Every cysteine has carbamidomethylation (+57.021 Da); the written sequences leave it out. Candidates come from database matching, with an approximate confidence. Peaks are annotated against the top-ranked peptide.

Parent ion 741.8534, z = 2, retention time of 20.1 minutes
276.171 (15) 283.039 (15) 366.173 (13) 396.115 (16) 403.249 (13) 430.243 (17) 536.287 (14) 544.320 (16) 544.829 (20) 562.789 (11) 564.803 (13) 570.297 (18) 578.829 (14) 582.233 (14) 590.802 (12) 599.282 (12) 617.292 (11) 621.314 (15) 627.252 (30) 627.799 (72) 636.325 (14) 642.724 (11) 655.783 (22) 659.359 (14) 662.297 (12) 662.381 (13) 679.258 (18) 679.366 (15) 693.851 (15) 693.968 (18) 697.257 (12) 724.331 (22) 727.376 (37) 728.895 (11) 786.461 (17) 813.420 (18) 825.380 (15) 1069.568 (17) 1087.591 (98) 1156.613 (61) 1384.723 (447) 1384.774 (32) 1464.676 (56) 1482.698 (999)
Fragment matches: 396.12 is b3; 599.28 is b6-H3PO4; 627.80 is y11(2+); 636.33 is y12-H3PO4(2+); 679.26 is b6-H2O; 697.26 is b6; 727.38 is b7-H3PO4; 786.46 is y7; 1069.57 is y10-H2O; 1087.59 is y10; 1156.61 is y11-H3PO4; 1482.70 is precursor
Best candidate: IDS(+79.97)PGFKPASQQK, 0.90
Formula: C62H100N17O23P
Theoretical neutral mass: 1481.6916 Da
Protein: Tight junction protein 1 (TJP1, Q07157)
Location: 910-922

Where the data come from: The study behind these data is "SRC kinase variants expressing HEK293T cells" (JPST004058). Sample source (organism): Homo sapiens. The sample: strain: HEK293T; material: cell lysate; extract: TiO2 phosphopeptide enrichment. Proteins were subjected to digestion with trypsin.